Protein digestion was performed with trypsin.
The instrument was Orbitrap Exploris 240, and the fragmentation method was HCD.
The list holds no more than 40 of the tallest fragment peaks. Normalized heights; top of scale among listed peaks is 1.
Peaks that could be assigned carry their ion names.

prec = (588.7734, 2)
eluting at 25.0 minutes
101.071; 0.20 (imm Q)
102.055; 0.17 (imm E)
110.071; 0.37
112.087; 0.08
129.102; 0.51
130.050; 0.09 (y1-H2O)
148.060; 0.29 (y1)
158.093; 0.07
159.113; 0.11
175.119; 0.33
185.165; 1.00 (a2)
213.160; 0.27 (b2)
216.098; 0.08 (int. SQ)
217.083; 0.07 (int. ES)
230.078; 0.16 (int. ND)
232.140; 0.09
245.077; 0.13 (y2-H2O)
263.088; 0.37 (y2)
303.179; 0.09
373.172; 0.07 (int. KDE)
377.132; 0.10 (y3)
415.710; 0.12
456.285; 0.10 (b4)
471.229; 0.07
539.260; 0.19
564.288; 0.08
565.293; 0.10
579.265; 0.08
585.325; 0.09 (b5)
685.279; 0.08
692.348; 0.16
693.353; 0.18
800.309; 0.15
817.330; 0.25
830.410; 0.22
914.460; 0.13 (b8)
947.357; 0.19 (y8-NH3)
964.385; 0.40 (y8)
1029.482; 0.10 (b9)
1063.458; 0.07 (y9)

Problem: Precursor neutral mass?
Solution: The calculation (m/z − 1.00728) × 2 returns 1175.532 Da.

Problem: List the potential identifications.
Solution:
#1 LVKDESQNDE - high, 99%

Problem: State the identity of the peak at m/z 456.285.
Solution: m/z 456.285: b4, the first 4 residues (LVKD), charge 1+.

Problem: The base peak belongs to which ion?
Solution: That's a2 at m/z 185.165, in other words the first 2 residues (LV), charge 1+, minus CO.

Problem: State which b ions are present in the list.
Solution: b2, b4, b5, b8 and b9.

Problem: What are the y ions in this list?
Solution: y1, y2, y3, y8 and y9.